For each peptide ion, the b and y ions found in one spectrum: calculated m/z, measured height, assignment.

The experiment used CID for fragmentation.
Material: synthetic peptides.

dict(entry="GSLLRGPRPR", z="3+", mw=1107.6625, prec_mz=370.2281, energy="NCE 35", msms={
    136.589: (3, "y2²⁺"),
    145.061: (33, "b2"),
    175.119: (24, "y1"),
    214.640: (2, "y3²⁺"),
    258.145: (17, "b3"),
    263.166: (19, "y4²⁺"),
    264.169: (3, "b5²⁺"),
    272.172: (35, "y2"),
    291.677: (100, "y5²⁺"),
    292.679: (6, "b6²⁺"),
    341.206: (5, "b7²⁺"),
    419.256: (36, "b8²⁺"),
    426.270: (1, "y7²⁺"),
    428.273: (10, "y3"),
    467.783: (26, "b9²⁺"),
    482.812: (57, "y8²⁺"),
    525.326: (17, "y4"),
    526.328: (6, "y9²⁺"),
    527.330: (19, "b5"),
    582.347: (9, "y5"),
    584.352: (7, "b6"),
    681.404: (1, "b7"),
    738.448: (1, "y6"),
    837.505: (1, "b8")
})

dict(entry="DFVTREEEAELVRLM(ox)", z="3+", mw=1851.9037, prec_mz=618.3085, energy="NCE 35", msms={
    218.123: (1, "y3²⁺"),
    263.103: (7, "b2"),
    279.137: (15, "y2"),
    310.164: (1, "b5²⁺"),
    324.199: (6, "y5²⁺"),
    362.171: (4, "b3"),
    374.685: (1, "b6²⁺"),
    388.720: (4, "y6²⁺"),
    424.239: (7, "y7²⁺"),
    435.238: (45, "y3"),
    439.206: (4, "b7²⁺"),
    463.219: (2, "b4"),
    488.760: (4, "y8²⁺"),
    503.727: (22, "b8²⁺"),
    534.307: (100, "y4"),
    539.246: (25, "b9²⁺"),
    553.282: (4, "y9²⁺"),
    603.767: (56, "b10²⁺"),
    617.803: (1, "y10²⁺"),
    647.391: (41, "y5"),
    660.309: (60, "b11²⁺"),
    695.853: (3, "y11²⁺"),
    709.844: (41, "b12²⁺"),
    746.377: (23, "y12²⁺"),
    748.362: (4, "b6"),
    776.433: (18, "y6"),
    787.894: (74, "b13²⁺"),
    795.911: (19, "y13²⁺"),
    844.436: (57, "b14²⁺"),
    847.471: (4, "y7"),
    869.446: (1, "y14²⁺"),
    877.405: (7, "b7"),
    976.513: (1, "y8"),
    1006.448: (10, "b8"),
    1077.485: (5, "b9"),
    1105.556: (1, "y9"),
    1206.527: (11, "b10"),
    1234.598: (1, "y10"),
    1319.611: (1, "b11")
})

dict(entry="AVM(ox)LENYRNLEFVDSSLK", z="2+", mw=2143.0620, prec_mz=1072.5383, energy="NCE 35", msms={
    318.148: (2, "b3"),
    347.229: (5, "y3"),
    431.232: (2, "b4"),
    434.261: (63, "y4"),
    519.279: (1, "y9²⁺"),
    549.288: (38, "y5"),
    554.266: (1, "b9²⁺"),
    560.275: (4, "b5"),
    576.301: (1, "y10²⁺"),
    610.808: (6, "b10²⁺"),
    648.356: (18, "y6"),
    654.351: (1, "y11²⁺"),
    674.318: (3, "b6"),
    675.330: (14, "b11²⁺"),
    735.883: (2, "y12²⁺"),
    748.864: (26, "b12²⁺"),
    792.904: (25, "y13²⁺"),
    795.425: (58, "y7"),
    798.398: (12, "b13²⁺"),
    837.381: (7, "b7"),
    855.911: (5, "b14²⁺"),
    857.426: (3, "y14²⁺"),
    899.427: (9, "b15²⁺"),
    913.968: (12, "y15²⁺"),
    924.467: (21, "y8"),
    987.485: (21, "y16²⁺"),
    993.482: (13, "b8"),
    999.485: (7, "b17²⁺"),
    1037.551: (16, "y9"),
    1107.525: (8, "b9"),
    1151.594: (18, "y10"),
    1220.609: (25, "b10"),
    1307.695: (10, "y11"),
    1349.652: (73, "b11"),
    1470.759: (10, "y12"),
    1496.720: (25, "b12"),
    1584.802: (11, "y13"),
    1595.789: (46, "b13"),
    1710.816: (100, "b14"),
    1713.844: (6, "y14"),
    1797.848: (8, "b15"),
    1826.928: (2, "y15"),
    1884.880: (13, "b16"),
    1973.964: (1, "y16"),
    1997.964: (10, "b17")
})

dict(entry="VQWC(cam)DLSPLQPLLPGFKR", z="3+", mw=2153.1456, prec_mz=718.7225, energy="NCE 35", msms={
    228.134: (19, "b2"),
    302.682: (3, "y5²⁺"),
    303.214: (2, "y2"),
    359.224: (2, "y6²⁺"),
    414.214: (10, "b3"),
    450.282: (1, "y3"),
    464.292: (24, "y8²⁺"),
    507.304: (2, "y4"),
    528.322: (3, "y9²⁺"),
    574.244: (6, "b4"),
    584.864: (1, "y10²⁺"),
    604.357: (31, "y5"),
    633.390: (22, "y11²⁺"),
    676.906: (49, "y12²⁺"),
    689.271: (6, "b5"),
    733.448: (23, "y13²⁺"),
    790.962: (48, "y14²⁺"),
    802.355: (12, "b6"),
    830.525: (2, "y7"),
    870.977: (100, "y15²⁺"),
    889.387: (9, "b7"),
    927.577: (36, "y8"),
    986.440: (1, "b8"),
    1028.046: (1, "y17²⁺"),
    1055.636: (2, "y9"),
    1099.524: (3, "b9"),
    1168.720: (1, "y10"),
    1227.583: (8, "b10"),
    1265.773: (2, "y11"),
    1324.635: (1, "b11"),
    1352.805: (1, "y12"),
    1437.719: (1, "b12"),
    1465.889: (1, "y13"),
    1550.804: (1, "b13"),
    1580.916: (1, "y14")
})

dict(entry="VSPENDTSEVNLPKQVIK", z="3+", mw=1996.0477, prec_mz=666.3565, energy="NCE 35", msms={
    187.108: (1, "b2"),
    244.166: (1, "y4²⁺"),
    260.197: (1, "y2"),
    284.160: (1, "b3"),
    356.739: (1, "y6²⁺"),
    359.265: (1, "y3"),
    413.203: (1, "b4"),
    413.281: (1, "y7²⁺"),
    470.303: (1, "y8²⁺"),
    487.324: (1, "y4"),
    527.246: (1, "b5"),
    584.358: (4, "y10²⁺"),
    627.874: (2, "y11²⁺"),
    642.273: (1, "b6"),
    678.398: (4, "y12²⁺"),
    712.472: (1, "y6"),
    735.912: (2, "y13²⁺"),
    755.873: (1, "b14²⁺"),
    792.933: (11, "y14²⁺"),
    819.902: (1, "b15²⁺"),
    825.556: (1, "y7"),
    857.455: (4, "y15²⁺"),
    869.436: (1, "b16²⁺"),
    905.981: (100, "y16²⁺"),
    939.599: (1, "y8"),
    949.497: (7, "y17²⁺"),
    959.395: (1, "b9"),
    1058.464: (1, "b10"),
    1167.710: (1, "y10")
})

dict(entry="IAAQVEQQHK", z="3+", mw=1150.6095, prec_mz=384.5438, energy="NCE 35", msms={
    147.113: (1, "y1"),
    185.128: (10, "b2"),
    256.166: (1, "b3"),
    270.648: (1, "y4²⁺"),
    284.172: (1, "y2"),
    335.169: (1, "y5²⁺"),
    384.704: (1, "y6²⁺"),
    412.230: (1, "y3"),
    448.733: (3, "y7²⁺"),
    483.293: (1, "b5"),
    484.251: (100, "y8²⁺"),
    503.259: (2, "b9²⁺"),
    519.770: (82, "y9²⁺"),
    540.289: (2, "y4"),
    612.335: (1, "b6"),
    669.331: (1, "y5"),
    740.394: (1, "b7"),
    768.400: (1, "y6"),
    896.458: (1, "y7")
})

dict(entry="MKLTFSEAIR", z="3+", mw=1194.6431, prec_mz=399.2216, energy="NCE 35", msms={
    175.119: (13, "y1"),
    180.124: (4, "y3²⁺"),
    187.117: (7, "b3²⁺"),
    237.641: (1, "b4²⁺"),
    244.645: (5, "y4²⁺"),
    260.143: (20, "b2"),
    288.161: (74, "y5²⁺"),
    288.203: (74, "y2"),
    311.175: (17, "b5²⁺"),
    354.691: (16, "b6²⁺"),
    359.240: (69, "y3"),
    361.695: (17, "y6²⁺"),
    373.227: (13, "b3"),
    412.219: (5, "y7²⁺"),
    419.212: (15, "b7²⁺"),
    454.731: (7, "b8²⁺"),
    468.761: (27, "y8²⁺"),
    474.274: (10, "b4"),
    488.283: (43, "y4"),
    511.273: (3, "b9²⁺"),
    532.809: (100, "y9²⁺"),
    575.315: (24, "y5"),
    621.343: (17, "b5"),
    708.375: (6, "b6"),
    722.383: (4, "y6"),
    823.431: (1, "y7"),
    837.417: (3, "b7"),
    908.455: (1, "b8"),
    936.515: (1, "y8")
})